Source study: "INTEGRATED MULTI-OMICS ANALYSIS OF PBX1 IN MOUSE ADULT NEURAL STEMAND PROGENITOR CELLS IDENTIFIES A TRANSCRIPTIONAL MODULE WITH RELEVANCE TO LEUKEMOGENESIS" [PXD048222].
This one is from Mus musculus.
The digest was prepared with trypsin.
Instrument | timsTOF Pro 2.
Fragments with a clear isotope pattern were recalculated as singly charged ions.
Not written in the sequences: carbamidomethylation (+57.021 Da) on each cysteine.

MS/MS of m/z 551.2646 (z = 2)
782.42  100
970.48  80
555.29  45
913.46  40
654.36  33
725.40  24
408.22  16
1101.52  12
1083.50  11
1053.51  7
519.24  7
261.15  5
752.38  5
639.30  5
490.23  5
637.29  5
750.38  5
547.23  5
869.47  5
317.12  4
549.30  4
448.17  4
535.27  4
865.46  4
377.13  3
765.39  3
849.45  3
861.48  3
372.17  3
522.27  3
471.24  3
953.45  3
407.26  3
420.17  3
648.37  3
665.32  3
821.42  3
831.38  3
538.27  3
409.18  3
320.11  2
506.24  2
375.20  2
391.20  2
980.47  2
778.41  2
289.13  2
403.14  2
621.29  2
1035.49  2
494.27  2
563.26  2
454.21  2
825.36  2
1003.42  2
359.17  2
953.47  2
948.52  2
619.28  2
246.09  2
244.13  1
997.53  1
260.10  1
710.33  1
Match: MGMGAVFFNK (99%)
Formula: C50H76N12O12S2 | Calculated monoisotopic mass: 1100.5147 Da | Mass error: -0.1 ppm | Matched intensity: 77% | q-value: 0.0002 | Taxon: Mus musculus | Precursor neutral mass: 1100.515 Da | Order taken from the database: N9-K10
Interpreted peaks: y2-NH3 (244.13), internal GMG (246.09), internal MGA (260.10), y2 (261.15), internal GMGA (317.12), b3 (320.11), internal MGAV (359.17), b4 (377.13), y3-NH3 (391.20), y3 (408.22), internal FFN (409.18), a5 (420.17), b5 (448.17), a6 (519.24), y4-NH3 (538.27), b6 (547.23), y4 (555.29), y5 (654.36), y6 (725.40), y7-NH3 (765.39), y7 (782.42), y8 (913.46), y9-NH3 (953.45), y9 (970.48), prec (1101.52)